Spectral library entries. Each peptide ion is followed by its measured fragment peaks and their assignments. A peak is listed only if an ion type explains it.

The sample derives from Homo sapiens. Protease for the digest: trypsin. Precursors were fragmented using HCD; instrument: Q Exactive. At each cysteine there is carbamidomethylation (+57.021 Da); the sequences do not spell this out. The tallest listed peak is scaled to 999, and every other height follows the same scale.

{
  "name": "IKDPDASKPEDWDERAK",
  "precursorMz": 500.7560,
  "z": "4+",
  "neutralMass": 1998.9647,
  "Mz": [159.095, 242.191, 243.146, 252.154, 328.118, 342.134, 357.216, 371.160, 402.704, 503.296, 548.603, 573.272, 586.942, 587.275, 618.313, 629.631, 637.316, 680.832, 716.352, 773.877, 774.373, 804.415, 822.396, 879.906, 919.440, 1145.547],
  "h": [300, 170, 215, 356, 271, 151, 363, 160, 312, 543, 858, 999, 220, 294, 865, 390, 142, 236, 465, 467, 518, 283, 709, 170, 314, 765],
  "assignment": ["immonium W", "b2", "y4-H2O²⁺", "y4²⁺", "internal-DPD", "internal-PED", "b3", "internal-PDAS", "y6²⁺", "y4", "y14³⁺", "y9²⁺", "y15³⁺", "y15³⁺ isotope", "y5", "y16³⁺", "y10²⁺", "y11²⁺", "y12²⁺", "y13²⁺", "y13²⁺ isotope", "y6", "y14²⁺", "y15²⁺", "y7", "y9"]
}
Confidence in the match: 0.99